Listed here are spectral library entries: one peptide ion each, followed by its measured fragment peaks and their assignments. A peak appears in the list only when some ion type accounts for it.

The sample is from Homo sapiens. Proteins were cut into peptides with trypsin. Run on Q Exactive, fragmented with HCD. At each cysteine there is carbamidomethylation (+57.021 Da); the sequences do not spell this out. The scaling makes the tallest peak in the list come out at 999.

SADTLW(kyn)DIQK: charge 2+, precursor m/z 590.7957
129.102	153	y1-H2O
130.086	94	y1-NH3
131.081	999	a2
141.065	37	b2-H2O
147.112	180	y1
159.076	676	b2
187.071	71	int. AD
187.144	67	int. TL-CO
189.087	94	int. DT-CO
197.128	34	int. TL-H2O
199.071	47	int. DT-H2O
215.139	52	int. TL
217.082	181	int. DT
242.149	58	int. IQ
257.160	134	y2-H2O
258.144	215	y2-NH3
274.103	230	b3
275.171	185	y2
288.119	36	int. ADT
304.165	44	int. LW(kyn)
306.108	62	int. W(kyn)D
357.140	137	b4-H2O
375.150	146	b4
388.254	201	y3
419.192	119	int. LW(kyn)D
470.223	49	b5-H2O
503.282	238	y4
520.238	68	int. DTLW(kyn)
676.328	182	y5-NH3
693.354	473	y5
806.439	350	y6
907.485	280	y7
1004.503	112	y8-H2O
1022.512	415	y8
Posterior probability: 0.90